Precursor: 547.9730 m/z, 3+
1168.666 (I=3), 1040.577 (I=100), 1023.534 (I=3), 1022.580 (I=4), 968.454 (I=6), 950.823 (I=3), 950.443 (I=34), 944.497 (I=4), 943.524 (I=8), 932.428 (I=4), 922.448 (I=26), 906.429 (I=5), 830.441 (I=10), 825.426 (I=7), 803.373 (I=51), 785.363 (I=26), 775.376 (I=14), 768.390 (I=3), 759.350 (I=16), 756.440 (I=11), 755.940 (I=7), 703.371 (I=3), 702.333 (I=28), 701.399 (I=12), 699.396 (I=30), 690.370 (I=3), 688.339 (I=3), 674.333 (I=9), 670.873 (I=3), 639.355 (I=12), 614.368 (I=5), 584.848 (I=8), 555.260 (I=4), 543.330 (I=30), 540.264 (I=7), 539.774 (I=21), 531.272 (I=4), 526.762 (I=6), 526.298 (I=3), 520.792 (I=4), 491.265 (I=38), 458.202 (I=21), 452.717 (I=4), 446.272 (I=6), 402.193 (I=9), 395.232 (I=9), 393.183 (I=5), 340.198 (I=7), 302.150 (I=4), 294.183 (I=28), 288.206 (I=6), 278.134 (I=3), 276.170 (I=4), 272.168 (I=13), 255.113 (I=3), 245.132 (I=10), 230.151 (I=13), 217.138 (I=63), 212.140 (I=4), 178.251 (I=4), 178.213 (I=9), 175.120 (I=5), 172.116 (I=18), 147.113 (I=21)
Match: MLGATKPLESAPGTIR (confidence 99%)
Chemical formula: C71H124N20O22S; Monoisotopic mass: 1640.8920 Da; Share of listed intensity explained: 41%; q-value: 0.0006; Neutral mass: 1640.897 Da; Order taken from the database: A4-T5, G13-T14
Peak identities: 175.120 -> y1, 288.206 -> y2, 446.272 -> y4, 543.330 -> y5, 272.168 -> y5 2+, 614.368 -> y6, 701.399 -> y7, 830.441 -> y8, 943.524 -> y9, 1040.577 -> y10, 520.792 -> y10 2+, 1168.666 -> y11, 584.848 -> y11 2+, 670.873 -> y13 2+, 755.940 -> y15 2+, 245.132 -> b2, 302.150 -> b3, 699.396 -> b7, 526.298 -> y5-NH3, 1022.580 -> y10-H2O, 1023.534 -> y10-NH3, 217.138 -> a2, 756.440 -> y15 2+ iso1

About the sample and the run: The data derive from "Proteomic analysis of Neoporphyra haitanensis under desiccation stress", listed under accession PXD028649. The biological source of the sample is Pyropia haitanensis. Proteins were digested with trypsin. MS/MS on Orbitrap Fusion Lumos, fragmentation by HCD.